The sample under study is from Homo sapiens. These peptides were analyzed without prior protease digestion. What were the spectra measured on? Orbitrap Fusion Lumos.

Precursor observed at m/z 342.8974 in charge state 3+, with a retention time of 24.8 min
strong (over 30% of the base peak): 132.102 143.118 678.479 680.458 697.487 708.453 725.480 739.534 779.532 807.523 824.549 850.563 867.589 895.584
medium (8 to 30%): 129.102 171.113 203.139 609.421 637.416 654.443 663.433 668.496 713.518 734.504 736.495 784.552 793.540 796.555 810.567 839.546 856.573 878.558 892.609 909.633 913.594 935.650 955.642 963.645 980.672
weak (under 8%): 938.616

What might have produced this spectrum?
{"AVKRKIQAL": "98%"}

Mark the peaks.
132.102: y1; 203.139: y2; 856.573: y7; 955.642: y8; 171.113: b2; 824.549: b7; 895.584: b8; 839.546: y7-NH3; 938.616: y8-NH3; 678.479: b6-H2O; 807.523: b7-NH3; 878.558: b8-NH3; 143.118: a2; 796.555: a7; 867.589: a8

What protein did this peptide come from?
Tropomyosin alpha-4 chain (TPM4, P67936), residues 9 to 17.

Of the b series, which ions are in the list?
b2, b7 and b8.

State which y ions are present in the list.
y1, y2, y7 and y8.

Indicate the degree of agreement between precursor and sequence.
The m/z calculates to 342.8976, so the error is -0.6 ppm.